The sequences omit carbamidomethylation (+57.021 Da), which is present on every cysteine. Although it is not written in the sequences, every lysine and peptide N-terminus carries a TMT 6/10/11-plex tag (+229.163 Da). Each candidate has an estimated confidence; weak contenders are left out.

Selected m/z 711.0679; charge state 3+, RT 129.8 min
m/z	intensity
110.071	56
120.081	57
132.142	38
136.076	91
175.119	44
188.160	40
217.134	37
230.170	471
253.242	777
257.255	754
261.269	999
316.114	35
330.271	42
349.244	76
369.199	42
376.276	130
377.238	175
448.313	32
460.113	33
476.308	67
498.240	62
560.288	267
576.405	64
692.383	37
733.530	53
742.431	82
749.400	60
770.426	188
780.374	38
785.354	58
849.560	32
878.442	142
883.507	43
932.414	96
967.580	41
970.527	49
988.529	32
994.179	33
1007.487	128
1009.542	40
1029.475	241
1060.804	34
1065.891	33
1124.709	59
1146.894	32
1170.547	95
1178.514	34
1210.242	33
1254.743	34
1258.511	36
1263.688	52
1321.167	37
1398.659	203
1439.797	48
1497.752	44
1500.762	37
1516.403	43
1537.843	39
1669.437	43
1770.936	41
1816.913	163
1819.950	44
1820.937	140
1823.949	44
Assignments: 120.08: F immonium, 136.08: Y immonium, 230.17: whole tag, 316.11: int(EGE), 349.24: a1, 376.28: y1, 377.24: b1, 448.31: a2, 476.31: b2, 692.38: b4, 733.53: y2, 749.40: b5, 878.44: b6, 1007.49: b7, 1124.71: y5, 1170.55: b8, 1398.66: b10, 1439.80: y8
Top hit: FVSEGEEYLDKK
Estimated confidence: very high
Elemental formula: C89[13C]12H158N17[15N]3O29
Theoretical neutral mass: 2130.1817 Da
Mass error: +0.1 ppm
Matched intensity: 27%
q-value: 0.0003
Species: Mytilus galloprovincialis

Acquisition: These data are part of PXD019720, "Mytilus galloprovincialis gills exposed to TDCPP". The sample originates from Mytilus galloprovincialis. Protein digestion was performed with trypsin. Which instrument? LTQ Orbitrap Elite.